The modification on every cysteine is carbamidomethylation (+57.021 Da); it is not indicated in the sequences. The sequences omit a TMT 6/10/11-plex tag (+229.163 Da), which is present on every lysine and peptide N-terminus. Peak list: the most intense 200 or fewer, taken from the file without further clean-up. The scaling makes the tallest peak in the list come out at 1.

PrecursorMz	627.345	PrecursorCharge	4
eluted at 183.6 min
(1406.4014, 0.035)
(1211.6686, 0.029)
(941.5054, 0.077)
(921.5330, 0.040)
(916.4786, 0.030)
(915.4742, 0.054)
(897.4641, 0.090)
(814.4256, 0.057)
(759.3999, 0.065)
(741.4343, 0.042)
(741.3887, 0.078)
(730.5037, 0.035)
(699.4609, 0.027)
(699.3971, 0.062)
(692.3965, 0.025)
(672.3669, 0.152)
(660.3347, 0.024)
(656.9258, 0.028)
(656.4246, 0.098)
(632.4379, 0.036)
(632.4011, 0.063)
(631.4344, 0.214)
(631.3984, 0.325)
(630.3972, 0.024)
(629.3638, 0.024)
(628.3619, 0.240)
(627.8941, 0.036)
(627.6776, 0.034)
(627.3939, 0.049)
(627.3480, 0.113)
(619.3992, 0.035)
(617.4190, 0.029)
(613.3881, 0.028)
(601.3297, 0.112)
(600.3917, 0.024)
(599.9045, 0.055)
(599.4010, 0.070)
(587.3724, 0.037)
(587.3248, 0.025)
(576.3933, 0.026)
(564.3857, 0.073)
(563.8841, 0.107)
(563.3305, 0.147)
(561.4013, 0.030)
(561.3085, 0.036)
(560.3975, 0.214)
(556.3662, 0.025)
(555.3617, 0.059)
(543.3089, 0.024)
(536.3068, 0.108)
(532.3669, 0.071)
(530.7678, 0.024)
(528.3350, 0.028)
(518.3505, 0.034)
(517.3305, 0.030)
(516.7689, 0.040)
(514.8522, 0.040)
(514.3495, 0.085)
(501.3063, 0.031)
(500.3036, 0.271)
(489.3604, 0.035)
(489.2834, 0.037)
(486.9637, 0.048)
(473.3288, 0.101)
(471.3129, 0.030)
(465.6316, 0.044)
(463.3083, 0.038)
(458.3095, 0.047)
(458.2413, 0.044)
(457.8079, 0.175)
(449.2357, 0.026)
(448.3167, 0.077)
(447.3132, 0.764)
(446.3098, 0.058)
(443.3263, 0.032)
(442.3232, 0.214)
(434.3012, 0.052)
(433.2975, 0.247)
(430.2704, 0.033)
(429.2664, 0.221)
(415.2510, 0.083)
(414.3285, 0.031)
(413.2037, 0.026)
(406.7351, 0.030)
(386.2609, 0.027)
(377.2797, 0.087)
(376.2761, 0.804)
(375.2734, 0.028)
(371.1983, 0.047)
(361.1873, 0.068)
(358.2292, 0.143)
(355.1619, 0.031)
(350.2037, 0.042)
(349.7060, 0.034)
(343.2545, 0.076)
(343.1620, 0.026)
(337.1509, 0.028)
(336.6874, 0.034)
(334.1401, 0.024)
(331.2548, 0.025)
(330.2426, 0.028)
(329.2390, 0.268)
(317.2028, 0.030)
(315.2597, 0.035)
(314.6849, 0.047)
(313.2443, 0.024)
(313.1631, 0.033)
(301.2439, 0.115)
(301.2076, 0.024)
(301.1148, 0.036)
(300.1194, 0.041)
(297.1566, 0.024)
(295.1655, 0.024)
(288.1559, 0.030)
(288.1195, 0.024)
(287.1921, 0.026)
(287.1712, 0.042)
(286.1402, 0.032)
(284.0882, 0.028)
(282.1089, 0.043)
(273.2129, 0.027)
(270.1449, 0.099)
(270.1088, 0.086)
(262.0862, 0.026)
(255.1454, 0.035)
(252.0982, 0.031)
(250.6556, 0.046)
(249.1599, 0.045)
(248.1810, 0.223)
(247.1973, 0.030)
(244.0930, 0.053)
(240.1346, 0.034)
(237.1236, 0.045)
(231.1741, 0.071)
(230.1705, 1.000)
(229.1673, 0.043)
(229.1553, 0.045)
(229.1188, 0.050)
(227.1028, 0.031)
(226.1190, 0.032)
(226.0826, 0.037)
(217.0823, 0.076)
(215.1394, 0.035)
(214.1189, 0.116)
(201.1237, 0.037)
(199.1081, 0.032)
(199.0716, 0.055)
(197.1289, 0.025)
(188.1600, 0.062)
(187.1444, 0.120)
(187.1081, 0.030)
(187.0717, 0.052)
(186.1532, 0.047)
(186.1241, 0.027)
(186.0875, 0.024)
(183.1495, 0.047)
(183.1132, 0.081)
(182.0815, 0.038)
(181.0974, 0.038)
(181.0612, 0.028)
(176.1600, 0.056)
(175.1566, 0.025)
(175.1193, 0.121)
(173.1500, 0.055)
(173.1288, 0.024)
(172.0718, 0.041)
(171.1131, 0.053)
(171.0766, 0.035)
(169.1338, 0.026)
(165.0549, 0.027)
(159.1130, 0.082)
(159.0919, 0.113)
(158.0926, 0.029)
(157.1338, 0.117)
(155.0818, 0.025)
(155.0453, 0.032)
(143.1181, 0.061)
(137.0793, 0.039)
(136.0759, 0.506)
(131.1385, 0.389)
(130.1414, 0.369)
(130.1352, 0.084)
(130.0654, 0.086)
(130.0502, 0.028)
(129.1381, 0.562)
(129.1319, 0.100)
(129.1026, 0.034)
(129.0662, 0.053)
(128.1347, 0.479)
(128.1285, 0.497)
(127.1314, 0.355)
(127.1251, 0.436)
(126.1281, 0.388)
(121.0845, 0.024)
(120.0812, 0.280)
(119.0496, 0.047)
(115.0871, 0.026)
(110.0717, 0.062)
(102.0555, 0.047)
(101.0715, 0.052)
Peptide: QAAQADTYIDGLGNEVAIAK (prob. 99%)
Modified residues: only the fixed ones | Elemental formula: C104[13C]8H182N26[15N]2O36 | Calculated monoisotopic mass: 2505.3481 Da | Bond coverage: 11 of 19 | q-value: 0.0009 | Species: Emiliania huxleyi | Observed mass: 2505.351 Da | Residues whose order the peaks leave open: Q4-A5, Y8-E15
Peak assignments:
376.28 → y1
447.31 → y2
560.40 → y3
631.43 → y4
730.50 → y5
358.23 → b1
429.27 → b2
500.30 → b3
699.40 → b5
814.43 → b6
915.47 → b7
897.46 → b7-H2O
627.35 → precursor++++
270.11 → int(ADT-H2O)
286.14 → int(IDG)
288.12 → int(ADT)
301.11 → int(GNE)
343.16 → int(NEV)
101.07 → imm Q
102.06 → imm E
136.08 → imm Y
230.17 → cleaved tag
126.13 → tag reporter
127.13 → tag reporter
127.13 → tag reporter
128.13 → tag reporter
128.13 → tag reporter
129.13 → tag reporter
129.14 → tag reporter
130.14 → tag reporter
130.14 → tag reporter
131.14 → tag reporter
137.08 → imm Y isotope
231.17 → cleaved tag isotope
377.28 → y1 isotope
430.27 → b2 isotope
448.32 → y2 isotope
501.31 → b3 isotope
561.40 → y3 isotope
632.44 → y4 isotope
916.48 → b7 isotope

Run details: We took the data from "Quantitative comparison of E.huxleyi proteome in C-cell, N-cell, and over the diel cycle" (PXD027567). Sample: Emiliania huxleyi. For digestion, trypsin was used. The mass spectrometer used was Q Exactive HF, with HCD as the fragmentation method.